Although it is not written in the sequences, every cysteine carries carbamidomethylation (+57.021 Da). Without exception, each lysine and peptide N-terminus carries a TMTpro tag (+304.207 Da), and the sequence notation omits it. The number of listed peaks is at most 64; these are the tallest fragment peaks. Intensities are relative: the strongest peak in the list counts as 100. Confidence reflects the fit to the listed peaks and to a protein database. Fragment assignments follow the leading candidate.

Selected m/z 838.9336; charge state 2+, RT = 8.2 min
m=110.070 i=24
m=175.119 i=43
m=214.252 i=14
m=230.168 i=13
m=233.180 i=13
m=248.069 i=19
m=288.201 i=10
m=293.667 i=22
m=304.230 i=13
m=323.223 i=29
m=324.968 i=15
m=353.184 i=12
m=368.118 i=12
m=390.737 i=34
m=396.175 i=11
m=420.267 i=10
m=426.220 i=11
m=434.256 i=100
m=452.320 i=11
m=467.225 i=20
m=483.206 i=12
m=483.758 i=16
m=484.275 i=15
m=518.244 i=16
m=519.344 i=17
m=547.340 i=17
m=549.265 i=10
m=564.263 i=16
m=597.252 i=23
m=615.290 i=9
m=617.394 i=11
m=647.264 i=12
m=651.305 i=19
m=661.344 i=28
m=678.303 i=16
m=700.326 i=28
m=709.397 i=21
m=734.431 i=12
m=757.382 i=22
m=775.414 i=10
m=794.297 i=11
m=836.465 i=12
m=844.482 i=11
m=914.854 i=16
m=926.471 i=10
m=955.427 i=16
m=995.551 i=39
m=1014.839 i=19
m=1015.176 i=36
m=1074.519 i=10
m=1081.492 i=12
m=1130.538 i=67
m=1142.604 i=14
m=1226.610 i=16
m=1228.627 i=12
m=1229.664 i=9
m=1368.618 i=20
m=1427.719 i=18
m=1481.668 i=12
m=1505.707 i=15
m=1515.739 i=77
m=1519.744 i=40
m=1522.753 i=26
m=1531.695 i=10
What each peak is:
175.119: y1
288.201: y2
1130.538: y9
434.256: b1
547.340: b2
1142.604: b7
518.244: y4-NH3
519.344: a2
First choice: EIPSYTFSCIR, probability 99%
PTMs: only the fixed ones
Theoretical neutral mass: 1675.8564 Da
Bond coverage: 5 of 10
Source protein: Extracellular matrix protein 2 (ECM2, O94769)
Organism: Homo sapiens
Observed mass: 1675.853 Da
Residues the ladder does not order: P3-F7, S8-C9

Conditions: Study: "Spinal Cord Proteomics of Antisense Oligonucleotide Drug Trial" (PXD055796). Biological source: Homo sapiens. Conditions of this sample: run type: fraction series; material: spinal cord tissue; extract: high-pH reversed-phase peptide fraction; fraction: 86. The enzyme used for digestion was trypsin. Acquired on Orbitrap Astral with HCD.